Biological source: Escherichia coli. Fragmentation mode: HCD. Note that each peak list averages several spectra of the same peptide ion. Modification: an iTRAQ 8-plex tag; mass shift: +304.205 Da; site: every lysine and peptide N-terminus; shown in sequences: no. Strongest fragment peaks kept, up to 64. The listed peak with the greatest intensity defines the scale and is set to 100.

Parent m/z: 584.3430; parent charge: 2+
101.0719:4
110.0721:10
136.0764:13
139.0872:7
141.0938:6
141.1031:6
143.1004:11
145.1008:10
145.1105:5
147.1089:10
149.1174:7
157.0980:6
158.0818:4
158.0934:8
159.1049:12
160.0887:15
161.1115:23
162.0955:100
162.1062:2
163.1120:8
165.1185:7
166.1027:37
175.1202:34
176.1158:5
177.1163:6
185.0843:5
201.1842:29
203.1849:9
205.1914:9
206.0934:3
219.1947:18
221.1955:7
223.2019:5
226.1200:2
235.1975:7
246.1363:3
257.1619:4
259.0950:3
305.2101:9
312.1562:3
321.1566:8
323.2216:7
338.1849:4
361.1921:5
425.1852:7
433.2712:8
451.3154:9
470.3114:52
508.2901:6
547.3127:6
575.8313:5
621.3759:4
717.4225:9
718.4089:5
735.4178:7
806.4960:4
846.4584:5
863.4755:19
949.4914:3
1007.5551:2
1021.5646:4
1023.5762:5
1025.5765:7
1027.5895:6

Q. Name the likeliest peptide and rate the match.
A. QNLGIYR
Confidence: 99%
Alternative assignments: none

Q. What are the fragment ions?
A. 101.0719 immonium Q; 136.0764 immonium Y; 158.0934 y1-NH3; 175.1202 y1; 246.1363 y4-NH3 2+; 305.2101 whole tag; 321.1566 y2-NH3; 338.1849 y2; 433.2712 b1; 508.2901 y4; 547.3127 b2; 575.8313 precursor-NH3 2+; 621.3759 y5; 717.4225 b4; 735.4178 y6

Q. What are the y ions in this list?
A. y1, y2, y4, y5 and y6.